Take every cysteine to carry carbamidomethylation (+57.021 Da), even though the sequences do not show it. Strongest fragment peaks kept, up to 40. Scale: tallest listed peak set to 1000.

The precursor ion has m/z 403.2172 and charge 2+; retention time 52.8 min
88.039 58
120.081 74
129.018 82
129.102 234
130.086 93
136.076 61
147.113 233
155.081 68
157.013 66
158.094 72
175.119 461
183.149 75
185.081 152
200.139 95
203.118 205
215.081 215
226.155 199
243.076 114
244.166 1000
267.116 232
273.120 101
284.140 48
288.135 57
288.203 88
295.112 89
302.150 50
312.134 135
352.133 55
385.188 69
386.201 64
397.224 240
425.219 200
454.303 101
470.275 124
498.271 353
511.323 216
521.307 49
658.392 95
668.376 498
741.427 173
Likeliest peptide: M[+15.9949]FGPLPK [near certain]
Bond coverage: 5 of 6
From protein: Cytosol aminopeptidase (g.25466, A0A1B6F785)
Measured neutral mass: 804.420 Da
Residues the ladder does not order: P4-L5
Annotated peaks: 147.113 (y1), 244.166 (y2), 454.303 (y4), 511.323 (y5), 658.392 (y6), 295.112 (b2), 352.133 (b3), 129.102 (y1-H2O), 130.086 (y1-NH3), 226.155 (y2-H2O), 288.135 (b3-CH4SO), 385.188 (b4-CH4SO), 498.271 (b5-CH4SO), 267.116 (a2), 302.150 (internal FGP), 120.081 (immonium F)

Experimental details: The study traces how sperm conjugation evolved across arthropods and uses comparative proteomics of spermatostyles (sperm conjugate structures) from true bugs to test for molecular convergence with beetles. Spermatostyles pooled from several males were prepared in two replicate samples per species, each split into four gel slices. Sample details: organism: Cuerna striata; material: spermatostyles (pooled from several males); extract: SDS-PAGE gel slice, in-gel tryptic digest; fraction: gel slice 3. Enzymatic digestion was performed using trypsin. What were the spectra measured on? Orbitrap Fusion Lumos.